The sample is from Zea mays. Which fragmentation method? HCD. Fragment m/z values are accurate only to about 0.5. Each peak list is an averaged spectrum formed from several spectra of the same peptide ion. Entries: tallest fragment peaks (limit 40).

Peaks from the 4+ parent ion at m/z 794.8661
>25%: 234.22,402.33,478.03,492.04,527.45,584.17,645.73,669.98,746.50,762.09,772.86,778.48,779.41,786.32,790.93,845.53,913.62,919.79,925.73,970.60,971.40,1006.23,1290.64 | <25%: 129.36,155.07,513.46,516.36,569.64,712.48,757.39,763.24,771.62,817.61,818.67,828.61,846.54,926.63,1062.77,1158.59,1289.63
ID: PGLHGFHVHALGDTTNGC[+57.0215]M[+15.9949]STGPHYNPASK
Match probability: 0.99
PTMs: carbamidomethylation on C18 and oxidation on M19
Matched intensity: 54%
Residues whose order the peaks leave open: P1-G2, L3-H7, G12-D13, T14-M19, S20-T21, P23-Y25, P27-A28, S29-K30
Assigned peaks:
527.45,b10++
492.04,b9++
402.33,y4
845.53,b8
778.48,y22+++
584.17,b11++
669.98,b13++
1006.23,y19++
762.09,y14++ or b15-H2O++
970.60,y9
913.62,y8
746.50,b7
919.79,y17++ or b26-H2O+++
234.22,y2
516.36,y5
1158.59,y11
155.07,b2
846.54,b8 M+1
1062.77,y20++
817.61,a8